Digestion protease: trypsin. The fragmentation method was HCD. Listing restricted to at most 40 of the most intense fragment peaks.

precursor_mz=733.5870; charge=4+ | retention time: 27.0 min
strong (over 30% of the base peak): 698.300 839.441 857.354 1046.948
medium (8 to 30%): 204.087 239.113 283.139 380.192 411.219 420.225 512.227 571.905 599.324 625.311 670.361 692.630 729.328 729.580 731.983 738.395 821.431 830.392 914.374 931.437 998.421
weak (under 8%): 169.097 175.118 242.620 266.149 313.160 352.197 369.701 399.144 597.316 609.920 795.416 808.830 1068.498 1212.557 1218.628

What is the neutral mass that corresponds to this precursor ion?
2930.319 Da, i.e. (m/z − 1.00728) × 4.

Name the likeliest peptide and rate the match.
1) HTC(+57.02)ILITPPANPC(+57.02)EDGSHTC(+57.02)APAGQAR [99%]

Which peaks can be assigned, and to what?
169.10 -> int(PA) | 175.12 -> y1 | 239.11 -> b2 | 266.15 -> int(PPA) | 283.14 -> int(PAN) | 313.16 -> b5 2+ | 369.70 -> b6 2+ | 380.19 -> int(PPAN) | 399.14 -> b3 | 411.22 -> b7-H2O 2+ | 420.23 -> b7 2+ | 512.23 -> b4 | 571.91 -> y16 3+ | 597.32 -> a5 | 599.32 -> y6 | 609.92 -> y17 3+ | 625.31 -> b5 | 670.36 -> y7 | 698.30 -> y20 3+ | 729.33 -> p-NH3 4+ | 729.58 -> p-NH3 4+ isotope | 731.98 -> y21 3+ | 738.40 -> b6 | 808.83 -> y15 2+ | 821.43 -> b7-H2O | 830.39 -> y8 | 839.44 -> b7 | 857.35 -> y16 2+ | 914.37 -> y17 2+ | 931.44 -> y9 | 998.42 -> y19 2+ | 1046.95 -> y20 2+ | 1068.50 -> y10 | 1212.56 -> y12 | 1218.63 -> b11

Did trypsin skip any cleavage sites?
No missed sites.

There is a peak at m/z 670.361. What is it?
At m/z 670.361 the ion is y7, which denotes the last 7 residues (APAGQAR), charge 1+.

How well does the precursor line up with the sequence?
Since the calculated m/z is 733.5878, the error works out to -1.1 ppm.